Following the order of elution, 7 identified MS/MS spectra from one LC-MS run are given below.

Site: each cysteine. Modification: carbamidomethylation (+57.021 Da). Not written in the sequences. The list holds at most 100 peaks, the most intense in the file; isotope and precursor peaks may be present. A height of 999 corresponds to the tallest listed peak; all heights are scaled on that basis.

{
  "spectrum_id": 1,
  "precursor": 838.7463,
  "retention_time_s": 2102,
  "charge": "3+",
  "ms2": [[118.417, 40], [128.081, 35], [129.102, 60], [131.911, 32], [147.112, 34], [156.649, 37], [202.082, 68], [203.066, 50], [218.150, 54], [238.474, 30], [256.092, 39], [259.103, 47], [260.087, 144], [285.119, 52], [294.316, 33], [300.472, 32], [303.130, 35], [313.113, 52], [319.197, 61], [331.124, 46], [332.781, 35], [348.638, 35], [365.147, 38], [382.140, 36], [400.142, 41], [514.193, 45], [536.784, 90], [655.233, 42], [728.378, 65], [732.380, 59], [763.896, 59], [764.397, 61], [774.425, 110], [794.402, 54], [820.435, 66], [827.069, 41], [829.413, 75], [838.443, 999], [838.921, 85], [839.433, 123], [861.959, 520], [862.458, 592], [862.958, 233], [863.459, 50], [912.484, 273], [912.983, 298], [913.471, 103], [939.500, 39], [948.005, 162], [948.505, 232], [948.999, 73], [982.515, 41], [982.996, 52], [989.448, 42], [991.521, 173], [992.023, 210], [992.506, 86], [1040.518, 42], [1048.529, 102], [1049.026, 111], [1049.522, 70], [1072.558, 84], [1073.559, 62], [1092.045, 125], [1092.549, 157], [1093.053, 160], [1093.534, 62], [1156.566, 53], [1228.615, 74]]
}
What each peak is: y1 +K at 147.112; y2 +A at 218.150; y3 +T at 319.197; y7 at 732.380; y14^2 at 728.378; y15^2 +A at 763.896; y17^2 +PV at 861.959; y18^2 +T at 912.484; y19^2 +A at 948.005; y20^2 +S at 991.521; y21^2 +N at 1048.529; y22^2 +S at 1092.045; b2 +SN[+0.9840] at 203.066; b3 +G at 260.087; b4 +A at 331.124; y1-H2O at 129.102; y19-NH3^2 at 939.500; y20-H2O^2 at 982.515; y20-NH3^2 at 982.996; b4-H2O at 313.113; b5-H2O at 400.142; b6-H2O at 514.193; a4 at 303.130; int. SN at 202.082; y15^2 isotope at 764.397; y17^2 isotope at 862.458; y17^2 2nd isotope at 862.958; y17^2 3rd isotope at 863.459; y18^2 isotope at 912.983; y19^2 isotope at 948.505; y19^2 2nd isotope at 948.999; y20^2 isotope at 992.023; y21^2 isotope at 1049.026; y21^2 2nd isotope at 1049.522; y22^2 isotope at 1092.549; y22^2 2nd isotope at 1093.053
Candidates, best first:
#1 SN[+0.9840]GASNSATPVASRPQPSAPTSQTAK with an M+1 precursor (0.90)
Mods: deamidation on N2 | Bond coverage: 14 of 25

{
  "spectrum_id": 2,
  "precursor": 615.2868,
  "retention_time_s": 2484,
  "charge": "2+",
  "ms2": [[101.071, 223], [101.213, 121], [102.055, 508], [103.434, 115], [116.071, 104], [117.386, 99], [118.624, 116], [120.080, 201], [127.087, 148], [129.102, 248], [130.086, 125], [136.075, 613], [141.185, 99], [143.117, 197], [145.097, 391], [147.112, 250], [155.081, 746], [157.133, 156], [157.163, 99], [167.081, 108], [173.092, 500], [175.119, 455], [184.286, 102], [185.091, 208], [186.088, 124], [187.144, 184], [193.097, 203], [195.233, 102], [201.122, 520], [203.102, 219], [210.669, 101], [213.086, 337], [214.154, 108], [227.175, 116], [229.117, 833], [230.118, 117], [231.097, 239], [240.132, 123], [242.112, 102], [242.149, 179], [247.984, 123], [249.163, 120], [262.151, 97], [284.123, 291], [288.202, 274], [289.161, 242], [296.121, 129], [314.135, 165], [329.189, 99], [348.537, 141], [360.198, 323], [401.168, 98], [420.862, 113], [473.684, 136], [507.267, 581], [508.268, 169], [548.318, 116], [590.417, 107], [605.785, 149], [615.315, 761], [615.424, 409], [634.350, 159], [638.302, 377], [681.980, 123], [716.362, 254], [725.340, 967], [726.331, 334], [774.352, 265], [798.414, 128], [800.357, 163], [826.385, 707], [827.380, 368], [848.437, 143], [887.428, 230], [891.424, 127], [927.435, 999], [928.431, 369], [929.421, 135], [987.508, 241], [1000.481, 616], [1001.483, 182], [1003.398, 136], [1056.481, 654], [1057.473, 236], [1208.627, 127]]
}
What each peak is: y1 +R at 175.119; y2 +N at 289.161; y3 +A at 360.198; y4 +F at 507.267; y5 +M at 638.302; y6 +S at 725.340; y7 +T at 826.385; y8 +T at 927.435; y9 +E at 1056.481; b2 +AT at 173.092; b2-H2O at 155.081; b3-H2O at 284.123; a2 at 145.097; p-H2O^2 at 605.785; immonium E at 102.055; immonium F at 120.080; y4 isotope at 508.268; y8 isotope at 928.431
Candidates, best first:
#1 ATETTSMFANR with an M+1 precursor (0.99)
Mods: none | Bond coverage: 9 of 10 | Protein: DUF676 domain-containing protein (Mp_5g02060, A0AAF6BE03) | Position in protein: 49-59

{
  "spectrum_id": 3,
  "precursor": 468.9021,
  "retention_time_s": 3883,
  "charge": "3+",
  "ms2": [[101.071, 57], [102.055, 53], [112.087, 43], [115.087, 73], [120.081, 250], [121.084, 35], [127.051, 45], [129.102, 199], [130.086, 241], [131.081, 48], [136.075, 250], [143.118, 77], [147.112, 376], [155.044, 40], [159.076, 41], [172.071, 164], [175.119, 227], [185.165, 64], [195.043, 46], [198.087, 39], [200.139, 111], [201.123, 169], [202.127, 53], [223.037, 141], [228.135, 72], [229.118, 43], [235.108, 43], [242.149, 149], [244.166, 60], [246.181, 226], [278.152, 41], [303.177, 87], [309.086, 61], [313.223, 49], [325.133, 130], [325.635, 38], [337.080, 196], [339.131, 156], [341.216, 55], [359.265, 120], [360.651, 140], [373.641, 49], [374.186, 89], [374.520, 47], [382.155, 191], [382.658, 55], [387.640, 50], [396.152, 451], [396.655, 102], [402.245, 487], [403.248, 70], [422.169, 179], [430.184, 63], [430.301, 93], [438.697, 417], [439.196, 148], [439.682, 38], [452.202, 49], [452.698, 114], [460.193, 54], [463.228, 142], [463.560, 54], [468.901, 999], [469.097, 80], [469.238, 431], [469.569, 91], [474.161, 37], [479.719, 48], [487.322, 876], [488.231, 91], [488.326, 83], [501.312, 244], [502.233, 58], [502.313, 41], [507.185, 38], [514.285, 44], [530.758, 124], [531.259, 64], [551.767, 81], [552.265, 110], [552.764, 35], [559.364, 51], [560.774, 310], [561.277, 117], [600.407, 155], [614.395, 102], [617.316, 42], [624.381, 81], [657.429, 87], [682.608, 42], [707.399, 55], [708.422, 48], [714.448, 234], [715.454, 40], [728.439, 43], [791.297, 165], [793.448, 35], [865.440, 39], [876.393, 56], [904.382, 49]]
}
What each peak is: y1 +R at 175.119; y2 +Q at 303.177; y3 +V at 402.245; y4 +V at 501.312; y5 +L at 614.395; y6 +N at 728.439; y10^2 at 560.774; y10^3 at 374.186; y11^2 +L at 617.316; b2 +GN at 172.071; b8 at 791.297; b9 +L at 904.382; y10-H2O^2 at 551.767; y10-NH3^2 at 552.265; b2-NH3 at 155.044; p-NH3^3 at 463.228; p^3 at 468.901; immonium Q at 101.071; immonium R-NH3 at 112.087; y10^3 isotope at 374.520; y3 isotope at 403.248; p-NH3^3 isotope at 463.560; p^3 isotope at 469.238; p^3 2nd isotope at 469.569; y4 isotope at 502.313; y10-NH3^2 isotope at 552.764; y10^2 isotope at 561.277
Candidates, best first:
#1 GNLPGAENLVVQR + a calcium ion in place of two protons (+37.947 Da) (site open) (0.90)
Protein: Clathrin heavy chain (AXG93_2402s1260, A0A176VTJ1) | Position in protein: 368-380

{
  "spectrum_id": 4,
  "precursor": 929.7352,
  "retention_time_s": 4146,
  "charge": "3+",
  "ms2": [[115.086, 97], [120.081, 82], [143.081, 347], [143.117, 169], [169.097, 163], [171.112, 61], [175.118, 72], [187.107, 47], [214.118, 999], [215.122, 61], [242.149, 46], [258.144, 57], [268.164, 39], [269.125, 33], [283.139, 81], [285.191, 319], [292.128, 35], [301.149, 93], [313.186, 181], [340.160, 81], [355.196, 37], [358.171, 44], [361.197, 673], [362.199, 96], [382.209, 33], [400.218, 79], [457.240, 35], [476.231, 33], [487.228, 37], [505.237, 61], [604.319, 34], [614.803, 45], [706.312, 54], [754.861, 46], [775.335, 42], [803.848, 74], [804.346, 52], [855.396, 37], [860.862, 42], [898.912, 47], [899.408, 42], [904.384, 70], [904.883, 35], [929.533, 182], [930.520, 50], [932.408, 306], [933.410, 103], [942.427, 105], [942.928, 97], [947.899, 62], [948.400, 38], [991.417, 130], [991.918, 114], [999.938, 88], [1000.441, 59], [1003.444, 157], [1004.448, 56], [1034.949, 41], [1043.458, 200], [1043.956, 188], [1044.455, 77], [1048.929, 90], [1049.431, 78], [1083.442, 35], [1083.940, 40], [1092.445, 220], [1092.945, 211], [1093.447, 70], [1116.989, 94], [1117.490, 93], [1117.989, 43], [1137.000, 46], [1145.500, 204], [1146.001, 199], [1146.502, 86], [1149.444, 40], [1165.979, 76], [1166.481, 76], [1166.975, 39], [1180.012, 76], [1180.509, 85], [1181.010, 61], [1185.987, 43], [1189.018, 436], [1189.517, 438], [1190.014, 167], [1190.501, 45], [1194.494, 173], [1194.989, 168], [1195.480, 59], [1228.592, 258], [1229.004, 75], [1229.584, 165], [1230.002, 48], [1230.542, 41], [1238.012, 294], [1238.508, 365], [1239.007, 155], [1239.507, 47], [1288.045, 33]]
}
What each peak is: y1 +R at 175.118; y2 +W at 361.197; y5 +TED at 706.312; y7 +PE at 932.408; y8 +A at 1003.444; y10 +PK at 1228.592; y10^2 at 614.803; y13^2 +PGS[+79.9663] at 775.335; y14^2 +G at 803.848; y15^2 +N at 860.862; y16^2 +S at 904.384; y17^2 +S at 947.899; y18^2 +S at 991.417; y19^2 +D at 1048.929; y20^2 +S at 1092.445; y21^2 +F at 1165.979; y22^2 +G at 1194.494; y23^2 +S at 1238.012; b2 +AA at 143.081; b3 +A at 214.118; b4 +V at 313.186; b5 +S at 400.218; b6 +G at 457.240; y14-H3PO4^2 at 754.861; y16-H3PO4^2 at 855.396; y17-H3PO4^2 at 898.912; y18-H3PO4^2 at 942.427; y19-H3PO4^2 at 999.938; y20-H3PO4^2 at 1043.458; y21-H3PO4^2 at 1116.989; y22-H3PO4^2 at 1145.500; y22-NH3^2 at 1185.987; y23-H3PO4^2 at 1189.018; y23-H2O^2 at 1229.004; b5-H2O at 382.209; a2 at 115.086; a4 at 285.191; int. AV-CO at 143.117; int. AP at 169.097; int. AV at 171.112; int. VS at 187.107; int. AAV at 242.149; int. AVS at 258.144; int. NGP at 269.125; int. SGF at 292.128; immonium F at 120.081; b3 isotope at 215.122; y2 isotope at 362.199; y14^2 isotope at 804.346; y17-H3PO4^2 isotope at 899.408; y16^2 isotope at 904.883; y7 isotope at 933.410; y18-H3PO4^2 isotope at 942.928; y17^2 isotope at 948.400; y18^2 isotope at 991.918; y19-H3PO4^2 isotope at 1000.441; y8 isotope at 1004.448; y20-H3PO4^2 isotope at 1043.956; y20-H3PO4^2 2nd isotope at 1044.455; y19^2 isotope at 1049.431; y20^2 isotope at 1092.945; y20^2 2nd isotope at 1093.447; y21-H3PO4^2 isotope at 1117.490; y21-H3PO4^2 2nd isotope at 1117.989; y22-H3PO4^2 isotope at 1146.001; y22-H3PO4^2 2nd isotope at 1146.502; y21^2 isotope at 1166.481; y21^2 2nd isotope at 1166.975; y23-H3PO4^2 isotope at 1189.517; y23-H3PO4^2 2nd isotope at 1190.014; y22^2 isotope at 1194.989; y22^2 2nd isotope at 1195.480; y23^2 isotope at 1238.508; y23^2 2nd isotope at 1239.007; y23^2 3rd isotope at 1239.507
Candidates, best first:
#1 AAAVSGFSDSSSNGPGS[+79.9663]PKAPETEDWR (0.95)
Mods: phosphorylation on S17 | Bond coverage: 19 of 26 | Protein: dynamin GTPase (AXG93_1838s1110, A0A176WGT2) | Position in protein: 858-884

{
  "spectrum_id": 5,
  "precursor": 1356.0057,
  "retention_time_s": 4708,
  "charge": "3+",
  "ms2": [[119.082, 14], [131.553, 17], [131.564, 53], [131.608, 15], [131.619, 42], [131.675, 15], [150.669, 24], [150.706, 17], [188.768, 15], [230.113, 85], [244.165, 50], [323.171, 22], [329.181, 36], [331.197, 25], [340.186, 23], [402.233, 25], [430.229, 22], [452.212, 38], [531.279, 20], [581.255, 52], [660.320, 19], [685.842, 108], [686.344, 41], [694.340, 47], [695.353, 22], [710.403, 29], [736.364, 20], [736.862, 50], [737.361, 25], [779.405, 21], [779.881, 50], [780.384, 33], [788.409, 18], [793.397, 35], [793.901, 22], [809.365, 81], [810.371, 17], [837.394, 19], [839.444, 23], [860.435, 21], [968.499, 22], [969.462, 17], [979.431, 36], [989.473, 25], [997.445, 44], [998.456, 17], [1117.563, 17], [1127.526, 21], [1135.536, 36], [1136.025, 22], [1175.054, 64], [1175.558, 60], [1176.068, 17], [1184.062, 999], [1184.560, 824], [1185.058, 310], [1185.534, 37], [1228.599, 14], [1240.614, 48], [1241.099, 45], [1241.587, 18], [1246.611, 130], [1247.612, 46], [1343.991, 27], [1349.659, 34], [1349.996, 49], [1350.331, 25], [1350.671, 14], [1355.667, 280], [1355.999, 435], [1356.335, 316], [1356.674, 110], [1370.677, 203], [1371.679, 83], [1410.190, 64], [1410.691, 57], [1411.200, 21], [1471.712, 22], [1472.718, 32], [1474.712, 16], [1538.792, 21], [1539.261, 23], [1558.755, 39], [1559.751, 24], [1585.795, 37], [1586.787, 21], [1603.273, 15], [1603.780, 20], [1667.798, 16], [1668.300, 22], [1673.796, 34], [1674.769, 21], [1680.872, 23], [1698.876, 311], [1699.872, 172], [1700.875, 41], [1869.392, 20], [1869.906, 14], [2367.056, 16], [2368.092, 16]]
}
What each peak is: y2 +PK at 244.165; y3 +S at 331.197; y4 +A at 402.233; y5 +E at 531.279; y6 +E at 660.320; y7 +K at 788.409; y13 at 1370.677; y13^2 at 685.842; y14 +T at 1471.712; y14^2 at 736.364; y15 +S at 1558.755; y15^2 at 779.881; y16 +D at 1673.796; y16^2 at 837.394; y21^2 at 1135.536; y22^2 +P at 1184.062; y23^2 +I at 1240.614; y26^2 +PEI at 1410.190; y27^2 +E at 1474.712; y29^2 +EK at 1603.273; y30^2 +E at 1667.798; b2 +TQ at 230.113; b3 +V at 329.181; b4 +T at 430.229; b8 at 860.435; b9 +E at 989.473; b10 +K at 1117.563; b11 +E at 1246.611; b13 +PE at 1472.718; b13^2 at 736.862; b14 +I at 1585.795; b14^2 at 793.397; b15 +I at 1698.876; y22-H2O^2 at 1175.054; b11-H2O at 1228.599; b15-H2O at 1680.872; p-H2O^3 at 1349.659; p^3 at 1355.667; int. PPQ at 323.171; int. PEI at 340.186; int. PPQE at 452.212; int. PPQEE at 581.255; int. PPQEEI at 694.340; y13^2 isotope at 686.344; b13^2 isotope at 737.361; y15^2 isotope at 780.384; b14^2 isotope at 793.901; y22-H2O^2 isotope at 1175.558; y22-H2O^2 2nd isotope at 1176.068; y22^2 isotope at 1184.560; y22^2 2nd isotope at 1185.058; b11 isotope at 1247.612; p-H2O^3 isotope at 1349.996; p-H2O^3 2nd isotope at 1350.331; p-H2O^3 3rd isotope at 1350.671; p^3 isotope at 1355.999; p^3 2nd isotope at 1356.335; p^3 3rd isotope at 1356.674; y13 isotope at 1371.679; y26^2 isotope at 1410.691; y26^2 2nd isotope at 1411.200; y15 isotope at 1559.751; b14 isotope at 1586.787; y29^2 isotope at 1603.780; y30^2 isotope at 1668.300; b15 isotope at 1699.872; b15 2nd isotope at 1700.875
Candidates, best first:
#1 TQVTSTLEEKEPEIIPPQEEIDSTPGGEEIKEEASPK with an M+1 precursor (0.99)
Mods: none | Bond coverage: 22 of 36 | Protein: Uncharacterized protein (AXG93_2381s1380, A0A176VQ56) | Position in protein: 3606-3642

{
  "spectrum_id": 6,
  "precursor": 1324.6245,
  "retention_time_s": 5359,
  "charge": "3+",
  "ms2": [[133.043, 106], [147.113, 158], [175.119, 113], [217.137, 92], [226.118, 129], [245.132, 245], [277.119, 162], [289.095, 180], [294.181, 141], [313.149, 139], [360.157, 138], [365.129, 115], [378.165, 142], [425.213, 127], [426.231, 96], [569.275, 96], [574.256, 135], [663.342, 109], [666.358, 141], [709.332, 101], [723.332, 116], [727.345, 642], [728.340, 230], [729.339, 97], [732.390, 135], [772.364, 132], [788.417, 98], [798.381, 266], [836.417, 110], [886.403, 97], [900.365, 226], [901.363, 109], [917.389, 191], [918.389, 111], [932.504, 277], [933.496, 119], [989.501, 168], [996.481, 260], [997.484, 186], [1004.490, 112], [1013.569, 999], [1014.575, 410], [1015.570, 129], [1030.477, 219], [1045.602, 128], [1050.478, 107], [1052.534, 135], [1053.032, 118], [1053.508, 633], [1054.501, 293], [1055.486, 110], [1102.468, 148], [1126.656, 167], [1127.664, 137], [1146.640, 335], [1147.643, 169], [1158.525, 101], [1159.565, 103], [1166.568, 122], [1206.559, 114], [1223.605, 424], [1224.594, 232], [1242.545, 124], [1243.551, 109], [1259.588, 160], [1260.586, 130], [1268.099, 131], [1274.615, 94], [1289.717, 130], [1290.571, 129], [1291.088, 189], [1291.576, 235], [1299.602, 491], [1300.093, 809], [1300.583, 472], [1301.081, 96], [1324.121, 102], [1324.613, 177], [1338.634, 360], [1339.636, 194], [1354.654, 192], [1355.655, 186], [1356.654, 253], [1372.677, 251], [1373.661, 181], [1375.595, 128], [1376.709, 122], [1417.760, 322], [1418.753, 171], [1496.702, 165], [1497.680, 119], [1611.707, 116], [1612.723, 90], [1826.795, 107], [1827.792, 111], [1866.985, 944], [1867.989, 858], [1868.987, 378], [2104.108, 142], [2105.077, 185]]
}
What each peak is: y1 +K at 147.113; y2 +F at 294.181; y4 +M[+15.9949]Q at 569.275; y6 +GT at 727.345; y7 +A at 798.381; y9 +PT at 996.481; y10 +G at 1053.508; y11 +L at 1166.568; y12 +G at 1223.605; y13 +N[+0.9840] at 1338.634; y15 +GT at 1496.702; y16 +D at 1611.707; y18 +NT at 1826.795; y26^2 at 1299.602; b3 +GFC at 365.129; b8 at 917.389; b9 +L at 1030.477; b10 +Q at 1158.525; b11 +T at 1259.588; b12 +L at 1372.677; y6-CH4SO at 663.342; y6-H2O at 709.332; y10-CH4SO at 989.501; y12-NH3 at 1206.559; y26-H2O^2 at 1290.571; b8-NH3 at 900.365; b11-NH3 at 1242.545; b12-H2O at 1354.654; int. PSGA at 313.149; int. PNNV at 425.213; int. PSGAL at 426.231; int. PNNVLQ at 666.358; immonium C(cam) at 133.043; b8-NH3 isotope at 901.363; b8 isotope at 918.389; y9 isotope at 997.484; b11-NH3 isotope at 1243.551; b11 isotope at 1260.586; y26^2 isotope at 1300.093; y13 isotope at 1339.636; b12-H2O isotope at 1355.655; b12-H2O 2nd isotope at 1356.654; y16 isotope at 1612.723; y18 isotope at 1827.792
Candidates, best first:
#1 GFCQPNNVLQTLPSGALSCVNTDGTN[+0.9840]GLGPTAGTM[+15.9949]QFK with an M+2 precursor (0.90)
Mods: deamidation on N26 and oxidation on M35 | Bond coverage: 19 of 37 | Protein: Thaumatin-like protein (AXG93_3102s1530, A0A176WB50) | Position in protein: 126-163

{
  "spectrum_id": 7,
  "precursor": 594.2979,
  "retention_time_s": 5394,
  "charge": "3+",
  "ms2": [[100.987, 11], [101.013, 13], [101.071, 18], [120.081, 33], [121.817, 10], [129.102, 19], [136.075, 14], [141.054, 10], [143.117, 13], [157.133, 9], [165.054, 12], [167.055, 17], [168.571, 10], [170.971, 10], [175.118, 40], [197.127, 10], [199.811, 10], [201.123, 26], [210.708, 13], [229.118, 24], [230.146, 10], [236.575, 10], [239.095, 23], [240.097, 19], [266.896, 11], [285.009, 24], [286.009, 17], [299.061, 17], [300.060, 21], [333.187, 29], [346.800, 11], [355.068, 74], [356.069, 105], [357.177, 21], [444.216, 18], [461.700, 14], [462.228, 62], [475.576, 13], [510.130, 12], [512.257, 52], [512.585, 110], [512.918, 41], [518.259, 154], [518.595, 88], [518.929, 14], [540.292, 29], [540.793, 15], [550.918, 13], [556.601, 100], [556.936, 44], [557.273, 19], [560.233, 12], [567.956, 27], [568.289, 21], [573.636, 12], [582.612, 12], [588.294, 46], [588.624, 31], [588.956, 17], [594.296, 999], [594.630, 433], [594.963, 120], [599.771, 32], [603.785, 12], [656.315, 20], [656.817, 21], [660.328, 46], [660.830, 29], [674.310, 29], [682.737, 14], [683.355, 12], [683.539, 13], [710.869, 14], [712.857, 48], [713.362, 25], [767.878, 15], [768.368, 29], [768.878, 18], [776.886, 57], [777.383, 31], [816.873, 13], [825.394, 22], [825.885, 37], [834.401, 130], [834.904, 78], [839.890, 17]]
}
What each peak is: y1 +R at 175.118; y3 +AS at 333.187; y4 +E at 462.228; y8^2 at 461.700; y10^2 +YI at 599.771; y11^2 +I at 656.315; y12^2 +L at 712.857; y12^3 at 475.576; y13^2 +Q at 776.886; y13^3 at 518.259; y14^2 +D at 834.401; y14^3 at 556.601; b2 +LD at 229.118; b3 +Q at 357.177; y4-H2O at 444.216; y13-H2O^2 at 767.878; y13-NH3^2 at 768.368; y14-H2O^2 at 825.394; y14-NH3^2 at 825.885; a2 at 201.123; p-H2O^3 at 588.294; p^3 at 594.296; immonium Q at 101.071; immonium Y at 136.075; y13^3 isotope at 518.595; y13^3 2nd isotope at 518.929; y14^3 isotope at 556.936; y14^3 2nd isotope at 557.273; p-H2O^3 isotope at 588.624; p-H2O^3 2nd isotope at 588.956; p^3 isotope at 594.630; p^3 2nd isotope at 594.963; y11^2 isotope at 656.817; y12^2 isotope at 713.362; y13^2 isotope at 777.383; y14^2 isotope at 834.904
Candidates, best first:
#1 LDQLIYIPLPDEASR, carrying a calcium ion in place of two protons (+37.947 Da) at an undetermined site (0.90)

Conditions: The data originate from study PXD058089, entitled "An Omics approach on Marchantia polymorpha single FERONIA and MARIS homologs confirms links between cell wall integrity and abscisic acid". The sample under study is from Marchantia polymorpha. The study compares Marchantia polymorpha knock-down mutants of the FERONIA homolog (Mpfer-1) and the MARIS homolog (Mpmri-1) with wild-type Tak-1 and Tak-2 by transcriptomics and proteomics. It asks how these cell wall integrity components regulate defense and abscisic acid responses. The sample: run type: fraction series; material: thallus with rhizoids; pooled conditions: Tak-1, Tak-2, Mpfer-1, Mpmri-1; extract: strong cation exchange fractionation; fraction: SCX fraction 5. The digestion used trypsin. Run on Q Exactive Plus, fragmented with HCD.